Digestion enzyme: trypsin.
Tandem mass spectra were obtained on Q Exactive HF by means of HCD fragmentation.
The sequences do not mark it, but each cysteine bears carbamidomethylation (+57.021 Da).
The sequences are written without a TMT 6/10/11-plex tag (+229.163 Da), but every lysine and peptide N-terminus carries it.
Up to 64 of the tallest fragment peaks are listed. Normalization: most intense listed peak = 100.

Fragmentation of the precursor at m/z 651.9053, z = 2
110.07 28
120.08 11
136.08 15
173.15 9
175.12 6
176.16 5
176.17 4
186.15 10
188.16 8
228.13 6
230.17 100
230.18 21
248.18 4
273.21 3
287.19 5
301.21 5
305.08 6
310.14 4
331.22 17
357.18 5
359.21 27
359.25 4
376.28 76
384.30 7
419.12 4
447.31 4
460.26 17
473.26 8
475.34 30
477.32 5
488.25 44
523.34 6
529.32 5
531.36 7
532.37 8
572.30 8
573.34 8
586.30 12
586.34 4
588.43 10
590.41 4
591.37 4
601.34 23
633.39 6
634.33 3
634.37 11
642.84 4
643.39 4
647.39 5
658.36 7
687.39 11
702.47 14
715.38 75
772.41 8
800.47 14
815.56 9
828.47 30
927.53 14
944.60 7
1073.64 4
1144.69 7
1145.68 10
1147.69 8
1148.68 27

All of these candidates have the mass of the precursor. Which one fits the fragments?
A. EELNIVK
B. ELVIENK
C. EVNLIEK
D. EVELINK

The answer is A, EELNIVK. Matched b and y ions per candidate: 12 for A, 4 for B, 4 for C and 4 for D.

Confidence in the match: 99%
Peak assignments:
ion	m/z
y(1)+	376.28
y(2)+	475.34
y(3)+	588.43
y(4)+	702.47
y(5)+	815.56
y(6)+	944.60
b(1)+	359.21
b(2)+	488.25
b(3)+	601.34
b(4)+	715.38
b(5)+	828.47
b(6)+	927.53
y(1)-NH3+	359.25
a(1)+	331.22
a(2)+	460.26
a(3)+	573.34
a(4)+	687.39
a(5)+	800.47
precursor-NH3++	643.39
int LN	228.13
int ELN	357.18
intact tag	230.17